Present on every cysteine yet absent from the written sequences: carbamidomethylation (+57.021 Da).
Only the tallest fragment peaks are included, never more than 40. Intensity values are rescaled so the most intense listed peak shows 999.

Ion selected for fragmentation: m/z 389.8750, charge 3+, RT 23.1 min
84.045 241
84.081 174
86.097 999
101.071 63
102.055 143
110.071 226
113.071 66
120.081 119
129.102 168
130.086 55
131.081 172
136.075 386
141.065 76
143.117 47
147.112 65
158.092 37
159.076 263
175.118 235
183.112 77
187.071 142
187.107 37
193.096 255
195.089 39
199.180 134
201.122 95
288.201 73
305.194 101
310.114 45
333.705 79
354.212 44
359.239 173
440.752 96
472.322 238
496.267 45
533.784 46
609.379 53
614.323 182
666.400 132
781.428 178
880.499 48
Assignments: 175.118 is y(1)+, 288.201 is y(2)+, 359.239 is y(3)+, 472.322 is y(4)+, 609.379 is y(5)+, 305.194 is y(5)++, 666.400 is y(6)+, 333.705 is y(6)++, 781.428 is y(7)+, 880.499 is y(8)+, 440.752 is y(8)++, 533.784 is y(10)++, 159.076 is b(2)+, 158.092 is y(1)-NH3+, 496.267 is y(9)-H2O++, 141.065 is b(2)-H2O+, 131.081 is a(2)+, 187.071 is int(GE), 310.114 is int(DGH), 84.045 is immonium E-H2O, 86.097 is immonium L/I, 102.055 is immonium E, 110.071 is immonium H
Peptide call: TGEVDGHLAIR, almost certain
Molecular formula: C49H82N16O17
Calculated mass: 1166.6044 Da
Intensity explained: 66%
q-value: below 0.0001
Taxon: Phaeodactylum tricornutum
Measured neutral mass: 1166.603 Da
Residues the ladder does not order: none

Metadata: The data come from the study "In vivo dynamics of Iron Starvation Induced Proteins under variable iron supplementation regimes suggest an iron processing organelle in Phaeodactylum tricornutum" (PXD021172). The analysed material came from Phaeodactylum tricornutum. The sample: material: cells. The protein sample was treated with trypsin for digestion. Note that the instrument was Q Exactive Plus.